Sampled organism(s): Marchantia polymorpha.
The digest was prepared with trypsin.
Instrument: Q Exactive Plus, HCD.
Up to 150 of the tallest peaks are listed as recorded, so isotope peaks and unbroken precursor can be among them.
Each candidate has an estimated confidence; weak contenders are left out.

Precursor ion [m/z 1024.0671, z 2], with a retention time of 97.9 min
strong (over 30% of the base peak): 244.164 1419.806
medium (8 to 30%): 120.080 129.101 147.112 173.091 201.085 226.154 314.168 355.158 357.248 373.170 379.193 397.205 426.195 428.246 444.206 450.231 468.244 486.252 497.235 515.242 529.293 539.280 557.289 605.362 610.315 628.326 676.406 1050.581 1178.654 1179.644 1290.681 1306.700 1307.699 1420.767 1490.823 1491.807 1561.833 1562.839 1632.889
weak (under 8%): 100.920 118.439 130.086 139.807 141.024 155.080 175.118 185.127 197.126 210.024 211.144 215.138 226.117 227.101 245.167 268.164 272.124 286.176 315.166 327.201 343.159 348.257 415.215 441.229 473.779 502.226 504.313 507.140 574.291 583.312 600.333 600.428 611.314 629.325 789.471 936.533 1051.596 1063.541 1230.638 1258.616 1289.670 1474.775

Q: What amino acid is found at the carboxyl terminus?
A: K, that is, lysine.

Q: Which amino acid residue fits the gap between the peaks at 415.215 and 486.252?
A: The two peaks differ by 71.037; this matches alanine (A), residue mass 71.037.

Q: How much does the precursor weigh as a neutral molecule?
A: 2046.120 Da, i.e. (m/z − 1.00728) × 2.

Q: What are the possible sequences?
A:
1) EAITAAALQQNFLATFIPK, 99%

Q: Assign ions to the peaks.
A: y1+ at 147.112 | y2+ at 244.164 | y3+ at 357.248 | y4+ at 504.313 | y5+ at 605.362 | y6+ at 676.406 | y7+ at 789.471 | y9+ at 1050.581 | y10+ at 1178.654 | y11+ at 1306.700 | y12+ at 1419.806 | y13+ at 1490.823 | y15+ at 1632.889 | b2+ at 201.085 | b3+ at 314.168 | b4+ at 415.215 | b5+ at 486.252 | b6+ at 557.289 | b7+ at 628.326 | b12+ at 1258.616 | y1-H2O+ at 129.101 | y1-NH3+ at 130.086 | y2-H2O+ at 226.154 | y11-NH3+ at 1289.670 | b4-H2O+ at 397.205 | b5-H2O+ at 468.244 | b6-H2O+ at 539.280 | b7-H2O+ at 610.315 | a2+ at 173.091 | a3+ at 286.176 | a6+ at 529.293 | a7+ at 600.333 | a12+ at 1230.638 | AI internal at 185.127 | IT-H2O internal at 197.126 | IP internal at 211.144 | IT internal at 215.138 | TAAA internal at 315.166 | AAAL internal at 327.201 | imm. F at 120.080 | y2+ iso1 at 245.167 | b7-H2O+ iso1 at 611.314 | b7+ iso1 at 629.325 | y11-NH3+ iso1 at 1290.681 | y11+ iso1 at 1307.699

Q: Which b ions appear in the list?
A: b2, b3, b4, b5, b6, b7 and b12.

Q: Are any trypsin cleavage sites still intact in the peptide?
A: None.

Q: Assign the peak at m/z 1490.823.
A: Peak at m/z 1490.823, assigned y13+: the last 13 residues (ALQQNFLATFIPK), charge 1+.

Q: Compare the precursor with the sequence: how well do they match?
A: The mass error is +2.3 ppm, as the calculated m/z is 1024.0648.